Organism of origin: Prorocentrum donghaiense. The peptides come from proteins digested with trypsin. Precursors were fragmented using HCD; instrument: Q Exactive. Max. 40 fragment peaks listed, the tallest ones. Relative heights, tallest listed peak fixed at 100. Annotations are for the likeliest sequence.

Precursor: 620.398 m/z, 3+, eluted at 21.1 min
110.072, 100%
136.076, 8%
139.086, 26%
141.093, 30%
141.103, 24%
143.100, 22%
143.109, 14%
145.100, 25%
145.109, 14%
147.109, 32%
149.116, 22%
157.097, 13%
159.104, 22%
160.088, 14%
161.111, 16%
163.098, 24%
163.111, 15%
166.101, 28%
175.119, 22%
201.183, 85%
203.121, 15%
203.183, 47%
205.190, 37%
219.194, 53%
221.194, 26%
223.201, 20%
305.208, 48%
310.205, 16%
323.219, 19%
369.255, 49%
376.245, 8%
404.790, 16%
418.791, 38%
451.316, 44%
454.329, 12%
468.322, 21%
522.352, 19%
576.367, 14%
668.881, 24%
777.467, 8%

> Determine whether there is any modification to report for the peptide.
Yes. The peptide carries the following: an iTRAQ 8-plex tag on the N-terminus, an iTRAQ 8-plex tag on K1 and an iTRAQ 8-plex tag on K9.

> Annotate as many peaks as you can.
- whole tag, 305.208
- y3(2+), 310.205
- b1(2+), 369.255
- b2(2+), 418.791
- y1, 451.316
- b3(2+), 468.322
- y2, 522.352
- b5-H2O(2+), 576.367
- y5, 777.467

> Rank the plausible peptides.
1. [iTRAQ8plex]-K[iTRAQ8plex]VVFSAPAK[iTRAQ8plex] 0.99

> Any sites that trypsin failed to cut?
Missed after K1; count 1.